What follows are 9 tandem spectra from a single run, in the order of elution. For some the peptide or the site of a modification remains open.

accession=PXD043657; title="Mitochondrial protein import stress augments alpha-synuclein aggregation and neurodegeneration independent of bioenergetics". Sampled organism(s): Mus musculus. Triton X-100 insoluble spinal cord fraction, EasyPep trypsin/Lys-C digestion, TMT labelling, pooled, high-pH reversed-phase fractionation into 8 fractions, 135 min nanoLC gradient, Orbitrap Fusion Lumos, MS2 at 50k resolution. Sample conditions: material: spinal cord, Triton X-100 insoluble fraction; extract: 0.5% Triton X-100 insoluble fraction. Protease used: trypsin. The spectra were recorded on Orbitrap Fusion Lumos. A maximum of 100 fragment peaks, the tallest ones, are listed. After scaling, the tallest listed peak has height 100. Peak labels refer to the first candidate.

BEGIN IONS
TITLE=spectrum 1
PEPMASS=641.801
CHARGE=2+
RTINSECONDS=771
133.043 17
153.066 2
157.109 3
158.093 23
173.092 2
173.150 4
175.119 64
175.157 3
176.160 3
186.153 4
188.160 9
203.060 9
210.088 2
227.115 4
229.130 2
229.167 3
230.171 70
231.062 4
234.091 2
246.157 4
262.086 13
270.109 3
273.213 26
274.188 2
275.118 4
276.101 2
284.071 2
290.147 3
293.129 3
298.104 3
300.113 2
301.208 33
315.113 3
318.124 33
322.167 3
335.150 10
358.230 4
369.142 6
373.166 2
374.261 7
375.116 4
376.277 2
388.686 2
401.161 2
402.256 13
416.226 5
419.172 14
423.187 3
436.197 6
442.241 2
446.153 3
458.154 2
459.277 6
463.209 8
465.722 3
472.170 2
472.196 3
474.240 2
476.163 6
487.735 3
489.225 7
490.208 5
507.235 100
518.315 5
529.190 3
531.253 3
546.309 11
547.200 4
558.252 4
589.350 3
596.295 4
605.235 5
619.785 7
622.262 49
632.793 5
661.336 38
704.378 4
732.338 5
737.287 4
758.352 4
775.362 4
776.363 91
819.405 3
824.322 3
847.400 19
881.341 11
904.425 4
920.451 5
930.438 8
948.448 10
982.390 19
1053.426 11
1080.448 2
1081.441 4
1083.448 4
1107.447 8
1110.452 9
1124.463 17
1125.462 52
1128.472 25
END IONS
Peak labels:
mz,ion
507.235,y4
776.363,b6
230.171,tag ion
175.119,y1
622.262,y5
661.336,b5
318.124,y2-NH3
301.208,b1
273.213,a1
158.093,y1-NH3
982.390,y9
847.400,b7
133.043,Imm-C(cam)
419.172,y3-NH3
402.256,b2
262.086,TC(cam) internal
546.309,b4
881.341,y8
335.150,y2
948.448,b8
930.438,b8-H2O
374.261,a2
489.225,y4-H2O
459.277,b3
436.197,y3
632.793,precursor-H2O(2+)
605.235,y5-NH3
920.451,a8
490.208,y4-NH3
518.315,a4
375.116,GSDD internal
758.352,b6-H2O
231.062,DD internal
737.287,y6
824.322,y7
819.405,a7
157.109,y1-H2O
234.091,TC(cam)-CO internal
173.092,AT internal
Best match: (tmt)-ATGSDDATC(cam)R (secure, 99%)
Modified residues: a TMT 6/10/11-plex tag on the N-terminus and carbamidomethylation on C9; Calculated mass: 1281.5822 Da; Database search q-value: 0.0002; Cleavage: one end was not made by the enzyme; Order taken from the database: none

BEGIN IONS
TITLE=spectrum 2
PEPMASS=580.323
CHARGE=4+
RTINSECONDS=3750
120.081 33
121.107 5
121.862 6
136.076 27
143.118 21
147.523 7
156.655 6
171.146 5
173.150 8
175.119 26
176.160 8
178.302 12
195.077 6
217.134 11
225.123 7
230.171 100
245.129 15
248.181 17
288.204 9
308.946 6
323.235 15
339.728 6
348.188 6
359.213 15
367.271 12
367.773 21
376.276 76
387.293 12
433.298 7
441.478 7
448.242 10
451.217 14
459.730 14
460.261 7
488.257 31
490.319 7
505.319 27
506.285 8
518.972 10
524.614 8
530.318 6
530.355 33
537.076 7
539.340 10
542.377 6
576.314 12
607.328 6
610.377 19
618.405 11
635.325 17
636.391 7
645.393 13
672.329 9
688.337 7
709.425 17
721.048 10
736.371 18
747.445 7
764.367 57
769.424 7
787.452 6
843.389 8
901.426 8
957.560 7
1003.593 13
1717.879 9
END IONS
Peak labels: -
Best match: none found

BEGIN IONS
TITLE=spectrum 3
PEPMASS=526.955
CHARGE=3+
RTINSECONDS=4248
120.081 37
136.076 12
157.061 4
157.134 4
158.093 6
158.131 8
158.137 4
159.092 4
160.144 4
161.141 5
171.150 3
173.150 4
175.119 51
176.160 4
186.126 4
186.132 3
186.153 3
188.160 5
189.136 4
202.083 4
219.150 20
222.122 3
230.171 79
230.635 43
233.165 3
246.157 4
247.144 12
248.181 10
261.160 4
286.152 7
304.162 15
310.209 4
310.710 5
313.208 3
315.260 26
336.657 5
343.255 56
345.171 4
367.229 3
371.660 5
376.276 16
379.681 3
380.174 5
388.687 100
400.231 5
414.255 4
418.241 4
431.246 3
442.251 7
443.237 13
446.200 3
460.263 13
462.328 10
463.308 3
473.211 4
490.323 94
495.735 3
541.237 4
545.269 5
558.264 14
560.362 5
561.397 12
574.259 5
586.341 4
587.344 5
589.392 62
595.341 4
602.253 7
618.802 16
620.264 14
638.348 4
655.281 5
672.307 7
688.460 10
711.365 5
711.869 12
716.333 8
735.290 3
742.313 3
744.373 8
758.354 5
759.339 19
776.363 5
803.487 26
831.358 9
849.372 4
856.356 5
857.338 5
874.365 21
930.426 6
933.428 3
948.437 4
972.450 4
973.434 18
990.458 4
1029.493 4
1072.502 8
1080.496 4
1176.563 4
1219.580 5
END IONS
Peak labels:
mz,ion
388.687,y6(2+)
490.323,b2
230.171,tag ion
589.392,b3
343.255,b1
175.119,y1
230.635,y3(2+)
120.081,Imm-F
803.487,b5
315.260,a1
874.365,y7-NH3
219.150,FV-CO internal
759.339,y6-NH3
973.434,y8-NH3
618.802,y10(2+)
304.162,y2
558.264,y4-NH3
460.263,y3
443.237,y3-NH3
561.397,a3
247.144,FV internal
688.460,b4
462.328,a2
1072.502,y9-NH3
672.307,y5-NH3
286.152,y2-H2O
442.251,y3-H2O
158.093,y1-NH3
545.269,y9(2+)
1219.580,y10-NH3
758.354,y6-H2O
776.363,y6
336.657,y5-NH3(2+)
380.174,y6-NH3(2+)
202.083,SN internal
990.458,y8
473.211,SNDR internal
345.171,y5(2+)
638.348,b9(2+)
972.450,y8-H2O
446.200,y7(2+)
495.735,y8(2+)
379.681,y6-H2O(2+)
222.122,y3-NH3(2+)
Best match: (tmt)-IFVVDSNDRER (secure, 99%)
Modified residues: a TMT 6/10/11-plex tag on the N-terminus; Calculated mass: 1577.8365 Da; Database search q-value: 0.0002; Cleavage: one end was not made by the enzyme; Order taken from the database: N7-D8

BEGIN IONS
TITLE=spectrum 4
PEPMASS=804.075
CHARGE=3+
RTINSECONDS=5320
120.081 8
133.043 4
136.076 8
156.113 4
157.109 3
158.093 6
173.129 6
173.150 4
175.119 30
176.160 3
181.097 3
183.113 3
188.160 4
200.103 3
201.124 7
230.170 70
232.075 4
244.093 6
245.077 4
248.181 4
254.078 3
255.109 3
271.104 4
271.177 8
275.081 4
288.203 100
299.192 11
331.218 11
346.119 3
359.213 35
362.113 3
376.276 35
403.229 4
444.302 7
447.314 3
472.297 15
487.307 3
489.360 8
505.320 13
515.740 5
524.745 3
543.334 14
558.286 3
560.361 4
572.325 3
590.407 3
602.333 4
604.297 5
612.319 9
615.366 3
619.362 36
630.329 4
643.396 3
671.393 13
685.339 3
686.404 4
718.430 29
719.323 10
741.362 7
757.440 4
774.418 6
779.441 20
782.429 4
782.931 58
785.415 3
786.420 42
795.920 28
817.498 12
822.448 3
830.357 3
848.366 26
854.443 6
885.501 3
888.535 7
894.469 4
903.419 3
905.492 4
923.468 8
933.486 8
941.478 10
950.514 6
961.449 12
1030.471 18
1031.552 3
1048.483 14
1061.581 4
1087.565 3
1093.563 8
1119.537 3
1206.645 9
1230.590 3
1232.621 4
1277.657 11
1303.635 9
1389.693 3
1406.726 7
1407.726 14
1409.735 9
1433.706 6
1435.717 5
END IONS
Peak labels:
mz,ion
230.170,tag ion
619.362,y3
376.276,y1
718.430,y4
848.366,b5
1030.471,b7-H2O
1048.483,b7
505.320,y2
817.498,y5
961.449,b6
719.323,b4
888.535,y6
604.297,b3
133.043,Imm-C(cam)
602.333,y3-NH3
1232.621,y9-NH3
362.113,SNC(cam) internal
346.119,NC(cam)A internal
487.307,y2-H2O
830.357,b5-H2O
1230.590,b9-H2O
Best match: (tmt)-C(cam)P(ox)TDELSLSNC(cam)AVVNEK(tmt) (favoured, 75%)

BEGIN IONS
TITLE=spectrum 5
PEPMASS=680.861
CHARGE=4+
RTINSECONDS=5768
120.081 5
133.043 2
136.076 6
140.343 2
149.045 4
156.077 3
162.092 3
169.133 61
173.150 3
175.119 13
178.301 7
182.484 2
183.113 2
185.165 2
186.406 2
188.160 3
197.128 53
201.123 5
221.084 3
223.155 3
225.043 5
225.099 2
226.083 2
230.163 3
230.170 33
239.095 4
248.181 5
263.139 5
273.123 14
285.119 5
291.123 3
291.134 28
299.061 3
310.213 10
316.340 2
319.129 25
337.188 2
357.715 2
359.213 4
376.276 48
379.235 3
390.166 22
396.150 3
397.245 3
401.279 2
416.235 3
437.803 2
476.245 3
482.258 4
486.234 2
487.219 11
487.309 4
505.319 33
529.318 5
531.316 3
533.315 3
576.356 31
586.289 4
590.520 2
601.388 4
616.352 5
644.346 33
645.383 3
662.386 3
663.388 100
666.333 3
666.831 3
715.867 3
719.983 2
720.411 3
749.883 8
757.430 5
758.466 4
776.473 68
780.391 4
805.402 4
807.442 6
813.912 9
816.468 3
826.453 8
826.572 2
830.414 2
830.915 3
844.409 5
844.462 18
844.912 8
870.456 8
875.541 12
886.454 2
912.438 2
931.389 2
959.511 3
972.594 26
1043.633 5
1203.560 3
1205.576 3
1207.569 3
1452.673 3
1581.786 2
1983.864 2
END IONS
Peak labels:
mz,ion
376.276,y1
644.346,b4
230.170,tag ion
505.319,y2
844.462,b6
813.912,y12(2+)
749.883,y11(2+)
844.912,b13(2+) M+1
870.456,y13(2+)
826.453,b6-H2O
807.442,y5
757.430,b5
844.409,b13(2+)
616.352,y3-NH3
529.318,b3
805.402,y12-NH3(2+)
487.309,y2-H2O
359.213,b1
482.258,b7-H2O(2+)
816.468,a6
720.411,y4
416.235,b2
Best match: (tmt)-EGLDISHLQGQEELLSSQEK(tmt) and a sodium ion in place of a proton (+21.982 Da), position not fixed by the fragments (probable, 90%)
Protein match: Solute carrier family 12 member 2 (Slc12a2, P55012)

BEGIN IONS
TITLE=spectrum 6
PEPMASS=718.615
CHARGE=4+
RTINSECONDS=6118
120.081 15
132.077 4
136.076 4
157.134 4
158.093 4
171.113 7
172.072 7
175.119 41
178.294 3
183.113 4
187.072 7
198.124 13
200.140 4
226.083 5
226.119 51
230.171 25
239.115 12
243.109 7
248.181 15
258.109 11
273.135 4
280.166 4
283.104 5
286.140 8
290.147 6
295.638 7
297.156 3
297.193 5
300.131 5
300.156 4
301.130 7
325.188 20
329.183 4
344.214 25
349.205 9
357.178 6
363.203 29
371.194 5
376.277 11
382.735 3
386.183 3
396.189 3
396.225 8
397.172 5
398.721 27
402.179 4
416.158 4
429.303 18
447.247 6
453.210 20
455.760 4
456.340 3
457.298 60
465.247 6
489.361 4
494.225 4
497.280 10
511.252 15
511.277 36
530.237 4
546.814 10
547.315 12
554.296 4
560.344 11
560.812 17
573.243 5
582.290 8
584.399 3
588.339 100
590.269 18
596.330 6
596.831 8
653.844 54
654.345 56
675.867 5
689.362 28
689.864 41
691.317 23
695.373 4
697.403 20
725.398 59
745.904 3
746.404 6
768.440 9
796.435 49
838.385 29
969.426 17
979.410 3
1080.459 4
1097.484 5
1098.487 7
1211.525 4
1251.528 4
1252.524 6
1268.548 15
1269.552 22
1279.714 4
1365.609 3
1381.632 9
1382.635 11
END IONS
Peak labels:
mz,ion
588.339,b3
457.298,b2
725.398,b4
654.345,b10(2+) M+1
653.844,b10(2+)
226.119,PQ internal
796.435,b5
689.864,b11(2+) M+1
175.119,y1
511.277,b7(2+)
363.203,b4(2+)
838.385,y6
689.362,b11(2+)
398.721,b5(2+)
230.171,tag ion
344.214,b1
691.317,y5
1269.552,y10 M+1
697.403,a4
453.210,y3
325.188,PQV internal
590.269,y4
429.303,a2
969.426,y7
560.812,b8(2+)
1268.548,y10
511.252,PQVAD internal
120.081,Imm-F
198.124,PQ-CO internal
239.115,TH internal
258.109,ADA internal
560.344,a3
1382.635,y11 M+1
1381.632,y11
768.440,a5
582.290,PQVADA internal
596.831,b9(2+) M+1
396.225,APQV internal
286.140,VAD internal
172.072,GN internal
243.109,NQ internal
301.130,HY internal
171.113,VA internal
295.638,y4(2+)
187.072,AD internal
447.247,b6(2+)
290.147,y2
357.178,VADA internal
746.404,b12(2+) M+1
596.330,b9(2+)
1252.524,y10-NH3 M+1
371.194,ADAI internal
573.243,y4-NH3
1097.484,y8
300.131,GNQ internal
1211.525,y9
1080.459,y8-NH3
273.135,HY-CO internal
136.076,Imm-Y
300.156,DAI internal
402.179,THY internal
1251.528,y10-NH3
416.158,HYD internal
158.093,y1-NH3
386.183,FTH internal
745.904,b12(2+)
297.156,APQ internal
Best match: (tmt)-NLMHAPQVADAILGNQMFTHYDR (secure, 99%)
Modified residues: a TMT 6/10/11-plex tag on the N-terminus; Calculated mass: 2870.4159 Da; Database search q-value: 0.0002; Cleavage: one end was not made by the enzyme; Order taken from the database: none

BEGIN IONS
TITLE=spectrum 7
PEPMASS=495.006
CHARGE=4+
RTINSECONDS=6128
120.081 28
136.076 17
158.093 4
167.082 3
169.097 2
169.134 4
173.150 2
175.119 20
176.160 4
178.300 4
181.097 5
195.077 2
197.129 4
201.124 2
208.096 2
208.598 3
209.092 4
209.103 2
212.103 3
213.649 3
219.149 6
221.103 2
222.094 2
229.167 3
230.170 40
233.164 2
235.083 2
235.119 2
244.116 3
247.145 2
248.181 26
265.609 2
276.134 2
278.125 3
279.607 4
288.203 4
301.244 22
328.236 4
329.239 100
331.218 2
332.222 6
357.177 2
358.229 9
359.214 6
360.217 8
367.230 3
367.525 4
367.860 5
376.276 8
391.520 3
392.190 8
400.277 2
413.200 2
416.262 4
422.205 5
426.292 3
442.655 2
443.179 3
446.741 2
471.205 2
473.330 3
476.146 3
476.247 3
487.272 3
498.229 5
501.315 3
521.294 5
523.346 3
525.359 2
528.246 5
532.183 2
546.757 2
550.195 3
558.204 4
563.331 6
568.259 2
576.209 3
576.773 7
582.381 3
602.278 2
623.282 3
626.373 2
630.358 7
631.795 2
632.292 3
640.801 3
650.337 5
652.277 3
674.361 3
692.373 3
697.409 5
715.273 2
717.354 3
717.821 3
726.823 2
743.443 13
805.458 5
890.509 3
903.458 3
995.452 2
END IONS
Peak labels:
mz,ion
329.239,b1
230.170,tag ion
120.081,Imm-F
301.244,a1
175.119,y1
576.773,y9(2+)
563.331,y4
528.246,y8(2+)
697.409,b5
805.458,y6
416.262,y3
288.203,y2
169.134,PV-CO internal
158.093,y1-NH3
197.129,PV internal
692.373,y5
674.361,y5-H2O
717.821,y12-H2O(2+)
426.292,b2
640.801,y10(2+)
476.146,QPPD(ca) internal
582.381,b4
632.292,y10-NH3(2+)
631.795,y10-H2O(2+)
568.259,y9-NH3(2+)
276.134,FQ internal
471.205,y7-NH3(2+)
525.359,b3
726.823,y12(2+)
Best match: (tmt)-VPVGDQPPDIEFQIR, carrying a calcium ion in place of two protons (+37.947 Da) at an undetermined site (probable, 90%)
Protein match: Dynamin-1 (Dnm1, P39053)

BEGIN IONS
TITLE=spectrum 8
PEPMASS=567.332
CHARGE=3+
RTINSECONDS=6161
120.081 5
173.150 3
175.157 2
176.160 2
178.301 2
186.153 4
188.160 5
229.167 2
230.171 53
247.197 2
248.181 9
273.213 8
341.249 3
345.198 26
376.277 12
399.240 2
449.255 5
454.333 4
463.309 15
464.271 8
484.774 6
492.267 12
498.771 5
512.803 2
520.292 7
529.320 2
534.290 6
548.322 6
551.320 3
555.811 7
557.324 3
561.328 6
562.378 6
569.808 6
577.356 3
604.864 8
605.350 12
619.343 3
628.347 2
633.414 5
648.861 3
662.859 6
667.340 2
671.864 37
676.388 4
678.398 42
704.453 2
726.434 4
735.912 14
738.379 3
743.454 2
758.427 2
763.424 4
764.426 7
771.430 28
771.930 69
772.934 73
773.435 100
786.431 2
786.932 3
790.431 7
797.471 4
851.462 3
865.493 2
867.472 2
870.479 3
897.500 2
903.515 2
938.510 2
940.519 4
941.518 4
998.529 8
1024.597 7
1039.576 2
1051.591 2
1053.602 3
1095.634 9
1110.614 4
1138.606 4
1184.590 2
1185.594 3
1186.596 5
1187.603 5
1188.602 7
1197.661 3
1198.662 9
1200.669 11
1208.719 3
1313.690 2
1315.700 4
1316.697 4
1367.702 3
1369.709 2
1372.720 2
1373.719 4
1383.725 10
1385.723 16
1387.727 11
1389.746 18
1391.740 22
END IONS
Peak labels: -
Best match: not identified

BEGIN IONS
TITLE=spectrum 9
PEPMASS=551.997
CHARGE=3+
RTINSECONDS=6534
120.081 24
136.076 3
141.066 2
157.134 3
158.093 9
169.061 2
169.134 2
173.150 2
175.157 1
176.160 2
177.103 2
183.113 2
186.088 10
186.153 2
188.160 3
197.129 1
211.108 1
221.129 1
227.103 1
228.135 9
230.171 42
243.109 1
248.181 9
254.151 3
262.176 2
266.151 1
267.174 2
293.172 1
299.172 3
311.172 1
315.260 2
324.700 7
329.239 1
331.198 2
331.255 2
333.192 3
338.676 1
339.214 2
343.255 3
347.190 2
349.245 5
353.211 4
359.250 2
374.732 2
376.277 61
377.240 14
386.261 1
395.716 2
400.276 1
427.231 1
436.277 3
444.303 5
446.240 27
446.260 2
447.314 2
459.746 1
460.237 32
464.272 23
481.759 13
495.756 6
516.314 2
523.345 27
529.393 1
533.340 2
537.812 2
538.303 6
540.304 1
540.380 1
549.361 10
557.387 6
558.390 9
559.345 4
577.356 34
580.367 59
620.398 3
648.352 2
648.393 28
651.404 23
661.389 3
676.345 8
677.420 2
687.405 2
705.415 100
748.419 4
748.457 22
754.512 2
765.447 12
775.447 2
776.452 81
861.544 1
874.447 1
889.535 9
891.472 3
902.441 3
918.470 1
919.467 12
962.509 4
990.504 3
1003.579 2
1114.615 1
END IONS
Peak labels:
mz,ion
705.415,b5
776.452,b6
376.277,y1
580.367,y3
230.171,tag ion
577.356,b3
648.393,b4
523.345,y2
120.081,Imm-F
464.272,b2
651.404,y4
748.457,a6
377.240,b1
765.447,y5
186.088,NA internal
549.361,a3
228.135,LN internal
889.535,b7
158.093,NA-CO internal
349.245,a1
559.345,b3-H2O
748.419,y5-NH3
620.398,a4
436.277,a2
299.172,ALN internal
677.420,a5
1003.579,b8
446.260,b2-H2O
359.250,y1-NH3
262.176,y2(2+)
687.405,b5-H2O
243.109,NAG internal
861.544,a7
1114.615,b10-NH3
Best match: (tmt)-FSLAGALNAGFK(tmt) (secure, 99%)
Modified residues: a TMT 6/10/11-plex tag on the N-terminus and a TMT 6/10/11-plex tag on K12; Calculated mass: 1652.9656 Da; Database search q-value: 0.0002; Protein match: Glial fibrillary acidic protein (Gfap, P03995); Cleavage: one end was not made by the enzyme; Order taken from the database: none